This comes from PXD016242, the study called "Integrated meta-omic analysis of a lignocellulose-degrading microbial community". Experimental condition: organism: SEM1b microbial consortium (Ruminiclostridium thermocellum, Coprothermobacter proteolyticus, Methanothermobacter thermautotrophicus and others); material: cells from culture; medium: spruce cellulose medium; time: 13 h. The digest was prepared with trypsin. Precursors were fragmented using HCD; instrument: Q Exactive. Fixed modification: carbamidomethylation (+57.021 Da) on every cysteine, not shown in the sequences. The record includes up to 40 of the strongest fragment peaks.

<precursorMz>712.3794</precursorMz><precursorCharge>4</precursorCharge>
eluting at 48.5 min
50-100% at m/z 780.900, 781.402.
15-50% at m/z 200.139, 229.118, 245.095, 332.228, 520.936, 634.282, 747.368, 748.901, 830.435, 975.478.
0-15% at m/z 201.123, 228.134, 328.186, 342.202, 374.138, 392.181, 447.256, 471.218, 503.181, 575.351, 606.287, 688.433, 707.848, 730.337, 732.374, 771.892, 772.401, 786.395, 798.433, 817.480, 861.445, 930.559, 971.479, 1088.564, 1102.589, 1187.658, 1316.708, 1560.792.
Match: NLQDYILDIVVPM(ox)EEQIEIKDGKK (very high)
Precursor error: +3.6 ppm
Explained intensity: 93%
Cleavages seen: 17 of 23
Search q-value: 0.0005
Protein's organism: Acetivibrio thermocellus
Stretches of unproven order: N1-L2, Q3-D4, L7-D8, E15-Q16, G22-K24
Peak identities: 200.139 a2+, 201.123 int LD-CO, 228.134 b2+, 229.118 int LD, 245.095 int PM(ox), 328.186 int DIV, 332.228 y3+, 342.202 int ILD, 374.138 int PM(ox)E, 392.181 int DYI, 447.256 y4+, 471.218 b4+, 503.181 int PM(ox)EE, 520.936 y13+++, 575.351 y5+, 606.287 a5+, 634.282 b5+, 688.433 y6+, 730.337 b6-NH3+, 732.374 y12++, 747.368 b6+, 748.901 y13-CH4SO++, 771.892 y13-H2O++, 772.401 y13-H2O++ iso1, 780.900 y13++, 781.402 y13++ iso1, 798.433 y14-CH4SO++, 817.480 y7+, 830.435 y14++, 930.559 y8+, 975.478 b8+, 1088.564 b9+, 1187.658 y10+, 1316.708 y11+, 1560.792 y13+